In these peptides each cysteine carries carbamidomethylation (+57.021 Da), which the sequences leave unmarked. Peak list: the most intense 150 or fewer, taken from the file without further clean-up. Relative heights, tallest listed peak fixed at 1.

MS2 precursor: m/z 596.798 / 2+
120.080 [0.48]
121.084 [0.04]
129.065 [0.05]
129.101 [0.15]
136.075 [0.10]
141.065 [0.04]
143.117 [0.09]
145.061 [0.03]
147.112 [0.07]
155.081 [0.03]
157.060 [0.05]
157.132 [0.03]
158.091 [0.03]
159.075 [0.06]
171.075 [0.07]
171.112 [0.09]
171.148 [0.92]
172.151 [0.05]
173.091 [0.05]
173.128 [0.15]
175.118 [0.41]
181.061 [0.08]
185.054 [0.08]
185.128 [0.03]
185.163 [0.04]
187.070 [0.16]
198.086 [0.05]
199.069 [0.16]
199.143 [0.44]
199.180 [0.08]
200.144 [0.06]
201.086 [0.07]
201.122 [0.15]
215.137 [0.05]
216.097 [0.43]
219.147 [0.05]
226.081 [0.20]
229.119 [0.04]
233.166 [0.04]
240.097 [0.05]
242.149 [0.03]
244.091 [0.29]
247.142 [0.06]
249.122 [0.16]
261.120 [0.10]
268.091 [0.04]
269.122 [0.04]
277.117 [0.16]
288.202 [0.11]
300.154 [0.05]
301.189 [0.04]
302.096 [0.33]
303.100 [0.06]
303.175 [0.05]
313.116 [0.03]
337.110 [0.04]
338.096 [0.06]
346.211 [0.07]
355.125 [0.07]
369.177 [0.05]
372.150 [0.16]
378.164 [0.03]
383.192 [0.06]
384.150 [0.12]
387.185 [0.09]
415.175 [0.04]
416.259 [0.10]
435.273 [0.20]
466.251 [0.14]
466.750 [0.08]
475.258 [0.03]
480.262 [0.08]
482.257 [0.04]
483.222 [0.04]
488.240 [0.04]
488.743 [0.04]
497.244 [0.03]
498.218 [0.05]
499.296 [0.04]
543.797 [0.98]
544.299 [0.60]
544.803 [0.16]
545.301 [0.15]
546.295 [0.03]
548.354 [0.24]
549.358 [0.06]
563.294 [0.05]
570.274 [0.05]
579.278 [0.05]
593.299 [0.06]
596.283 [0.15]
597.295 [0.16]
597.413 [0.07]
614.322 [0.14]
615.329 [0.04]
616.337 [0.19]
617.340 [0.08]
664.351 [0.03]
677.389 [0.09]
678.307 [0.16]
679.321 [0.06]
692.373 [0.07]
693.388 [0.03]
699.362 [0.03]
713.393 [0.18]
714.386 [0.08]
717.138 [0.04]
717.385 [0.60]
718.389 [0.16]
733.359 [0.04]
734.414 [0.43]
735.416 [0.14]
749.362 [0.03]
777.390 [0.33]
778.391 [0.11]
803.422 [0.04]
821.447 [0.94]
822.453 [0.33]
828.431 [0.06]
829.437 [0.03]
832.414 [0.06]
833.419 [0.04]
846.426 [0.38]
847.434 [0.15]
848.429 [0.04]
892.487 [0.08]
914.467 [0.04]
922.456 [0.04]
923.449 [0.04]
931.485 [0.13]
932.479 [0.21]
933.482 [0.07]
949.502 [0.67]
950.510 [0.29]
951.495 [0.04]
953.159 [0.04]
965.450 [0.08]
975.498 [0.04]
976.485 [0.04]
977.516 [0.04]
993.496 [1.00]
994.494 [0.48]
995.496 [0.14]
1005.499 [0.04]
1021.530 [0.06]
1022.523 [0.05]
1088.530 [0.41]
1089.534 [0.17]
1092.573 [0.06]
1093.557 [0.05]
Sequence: NEQSGELFLR
Chance of being right: 90%
Alternatives: none
Molecular formula: C51H81N15O18
Theoretical neutral mass: 1191.5884 Da
Explained intensity: 34%
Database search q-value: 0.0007
Taxon: Caenorhabditis elegans
Residues the ladder does not order: N1-E2
What each peak is:
- 175.118: y1 +R
- 288.202: y2 +L
- 435.273: y3 +F
- 548.354: y4 +L
- 677.389: y5 +E
- 734.414: y6 +G
- 821.447: y7 +S
- 949.502: y8 +Q
- 475.258: y8²⁺
- 244.091: b2 +NE
- 372.150: b3 +Q
- 158.091: y1-NH3
- 717.385: y6-NH3
- 932.479: y8-NH3
- 466.251: y8-H2O²⁺
- 226.081: b2-H2O
- 355.125: b3-NH3
- 216.097: a2
- 300.154: int GEL
- 387.185: int SGEL
- 120.080: imm F
- 121.084: imm F M+1
- 466.750: y8-H2O²⁺ M+1
- 549.358: y4 M+1
- 718.389: y6-NH3 M+1
- 735.416: y6 M+1
- 822.453: y7 M+1
- 933.482: y8-NH3 M+1
- 950.510: y8 M+1

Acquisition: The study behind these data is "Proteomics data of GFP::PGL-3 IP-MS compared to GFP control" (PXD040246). This one is from Caenorhabditis elegans. The proteins underwent trypsin digestion. Instrument = Orbitrap Exploris 480; fragmentation = HCD.